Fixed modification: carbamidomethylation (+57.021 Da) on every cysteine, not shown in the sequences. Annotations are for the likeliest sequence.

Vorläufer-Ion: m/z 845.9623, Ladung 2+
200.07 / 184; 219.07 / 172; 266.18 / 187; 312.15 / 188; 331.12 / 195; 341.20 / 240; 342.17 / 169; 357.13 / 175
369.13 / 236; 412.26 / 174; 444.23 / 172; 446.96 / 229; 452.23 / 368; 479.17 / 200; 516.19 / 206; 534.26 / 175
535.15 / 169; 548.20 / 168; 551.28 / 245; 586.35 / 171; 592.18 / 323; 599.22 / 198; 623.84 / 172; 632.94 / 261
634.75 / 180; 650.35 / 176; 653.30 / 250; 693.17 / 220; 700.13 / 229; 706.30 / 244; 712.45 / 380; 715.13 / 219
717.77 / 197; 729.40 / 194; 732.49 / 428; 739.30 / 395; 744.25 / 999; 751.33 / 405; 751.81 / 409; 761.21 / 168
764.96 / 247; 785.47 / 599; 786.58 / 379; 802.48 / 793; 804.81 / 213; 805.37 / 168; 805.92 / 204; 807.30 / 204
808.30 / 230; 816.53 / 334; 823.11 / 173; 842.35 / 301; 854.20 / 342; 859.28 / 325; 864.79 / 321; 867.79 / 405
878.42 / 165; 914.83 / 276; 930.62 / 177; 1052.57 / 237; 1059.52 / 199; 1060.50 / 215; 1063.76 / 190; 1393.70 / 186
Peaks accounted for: y_3 +LAK (331.12); y_5 +FN (592.18); y_7 +PI (802.48); y_8 +K (930.62); y_9 +E (1059.52); y_11 2+ +M[Oxidation]V (653.30); b_7 (761.21); y_2-H2O (200.07); b_3-NH3 (312.15); b_4-NH3 (369.13); b_5-NH3 (516.19)
Suggested sequence: QSLGM[Oxidation]VEKPIFNLAK
Assignment confidence: 99%
Modified residues: oxidation on M5 | Formula: C76H127N19O22S | Monoisotopic mass: 1689.9124 Da | Precursor mass error: -1.4 ppm | Explained intensity: 17% | Protein: Uncharacterized protein (Tery_3815, Q10Y15) | Observed mass: 1689.910 Da | Stretches of unproven order: Q1-G4, M5-V6, P9-I10, F11-N12, L13-K15

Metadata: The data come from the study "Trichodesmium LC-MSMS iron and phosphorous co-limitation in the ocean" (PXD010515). Sample: Trichodesmium erythraeum IMS101. Conditions of this sample: strain: IMS101. Protein digestion was performed with trypsin. The measurements were made on Orbitrap Fusion. MS2 resolution: low (0.5 m/z tolerance).